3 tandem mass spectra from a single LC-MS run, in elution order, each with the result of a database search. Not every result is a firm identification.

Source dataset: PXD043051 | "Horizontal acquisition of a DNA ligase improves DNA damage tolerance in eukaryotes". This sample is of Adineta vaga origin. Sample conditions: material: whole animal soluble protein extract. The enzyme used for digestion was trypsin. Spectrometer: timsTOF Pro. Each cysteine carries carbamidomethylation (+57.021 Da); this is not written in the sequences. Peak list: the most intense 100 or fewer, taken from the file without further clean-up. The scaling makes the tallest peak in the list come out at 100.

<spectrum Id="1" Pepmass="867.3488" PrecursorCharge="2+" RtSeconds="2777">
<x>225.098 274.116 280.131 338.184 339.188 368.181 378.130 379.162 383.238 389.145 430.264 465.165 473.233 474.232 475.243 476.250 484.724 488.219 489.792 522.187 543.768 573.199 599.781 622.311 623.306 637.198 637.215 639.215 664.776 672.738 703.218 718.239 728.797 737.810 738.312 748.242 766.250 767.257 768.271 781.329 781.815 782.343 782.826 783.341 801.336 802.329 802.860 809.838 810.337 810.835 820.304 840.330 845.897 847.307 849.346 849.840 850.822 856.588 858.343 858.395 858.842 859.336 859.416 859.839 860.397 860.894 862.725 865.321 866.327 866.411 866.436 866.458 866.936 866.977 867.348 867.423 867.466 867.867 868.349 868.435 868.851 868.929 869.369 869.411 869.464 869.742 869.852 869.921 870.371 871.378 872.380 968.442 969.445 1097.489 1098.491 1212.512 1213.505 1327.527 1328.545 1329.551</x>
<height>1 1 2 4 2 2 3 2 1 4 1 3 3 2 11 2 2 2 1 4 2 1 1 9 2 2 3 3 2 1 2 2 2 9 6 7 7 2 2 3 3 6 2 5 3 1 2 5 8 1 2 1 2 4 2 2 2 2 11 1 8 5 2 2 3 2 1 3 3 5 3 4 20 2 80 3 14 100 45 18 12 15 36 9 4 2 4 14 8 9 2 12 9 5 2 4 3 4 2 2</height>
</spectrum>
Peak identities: no assignments
Interpretation: no peptide assigned

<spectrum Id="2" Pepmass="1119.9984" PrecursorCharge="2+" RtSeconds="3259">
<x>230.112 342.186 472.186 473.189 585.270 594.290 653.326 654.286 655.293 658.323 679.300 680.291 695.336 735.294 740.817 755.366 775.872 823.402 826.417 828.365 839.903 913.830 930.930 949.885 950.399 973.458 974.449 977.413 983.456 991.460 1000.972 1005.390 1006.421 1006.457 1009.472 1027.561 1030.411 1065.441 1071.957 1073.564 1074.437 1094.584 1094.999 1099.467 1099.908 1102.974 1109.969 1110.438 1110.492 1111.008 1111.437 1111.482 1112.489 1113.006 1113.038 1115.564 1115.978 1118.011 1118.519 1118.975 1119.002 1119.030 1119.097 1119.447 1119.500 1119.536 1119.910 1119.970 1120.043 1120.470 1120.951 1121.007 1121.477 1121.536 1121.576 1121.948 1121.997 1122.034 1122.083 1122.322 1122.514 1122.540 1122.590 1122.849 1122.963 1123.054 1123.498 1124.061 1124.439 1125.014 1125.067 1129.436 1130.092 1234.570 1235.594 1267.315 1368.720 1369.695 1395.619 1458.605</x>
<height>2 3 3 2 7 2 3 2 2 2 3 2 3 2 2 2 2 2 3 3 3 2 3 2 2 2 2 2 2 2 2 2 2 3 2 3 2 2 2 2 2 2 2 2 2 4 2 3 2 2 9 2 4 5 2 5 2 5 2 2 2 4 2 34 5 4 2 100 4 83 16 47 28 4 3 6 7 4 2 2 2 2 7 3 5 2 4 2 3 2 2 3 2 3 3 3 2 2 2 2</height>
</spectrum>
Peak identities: y5 594.290 | y6 695.336 | y7 823.402 | y8 1009.472 | y10 1234.570 | b2 230.112 | y8-H2O 991.460 | b4-NH3 472.186 | b5-NH3 585.270 | b7-NH3 828.365 | precursor-H2O(2+) 1111.008 | precursor-NH3(2+) 1111.482
Interpretation: QTCVINECPQWQTSSWSK
Reliability: 50%

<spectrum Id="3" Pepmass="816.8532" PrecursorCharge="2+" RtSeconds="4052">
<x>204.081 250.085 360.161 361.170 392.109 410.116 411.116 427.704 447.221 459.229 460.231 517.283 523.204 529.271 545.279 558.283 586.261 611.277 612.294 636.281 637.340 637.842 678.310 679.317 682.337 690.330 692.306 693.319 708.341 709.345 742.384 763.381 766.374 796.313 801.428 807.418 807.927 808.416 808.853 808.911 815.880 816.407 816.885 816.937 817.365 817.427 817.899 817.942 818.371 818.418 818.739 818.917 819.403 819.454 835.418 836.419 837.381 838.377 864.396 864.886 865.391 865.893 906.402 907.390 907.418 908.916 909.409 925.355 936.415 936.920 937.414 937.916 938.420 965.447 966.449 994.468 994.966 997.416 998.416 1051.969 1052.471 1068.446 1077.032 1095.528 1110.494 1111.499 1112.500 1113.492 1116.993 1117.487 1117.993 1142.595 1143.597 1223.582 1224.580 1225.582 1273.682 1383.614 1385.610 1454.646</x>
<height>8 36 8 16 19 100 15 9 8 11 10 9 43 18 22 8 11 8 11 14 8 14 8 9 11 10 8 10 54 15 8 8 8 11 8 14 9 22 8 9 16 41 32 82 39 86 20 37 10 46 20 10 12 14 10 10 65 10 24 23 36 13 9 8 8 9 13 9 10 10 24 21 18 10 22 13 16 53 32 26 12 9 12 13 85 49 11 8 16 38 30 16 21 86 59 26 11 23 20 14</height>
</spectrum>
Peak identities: no assignments
Interpretation: no peptide assigned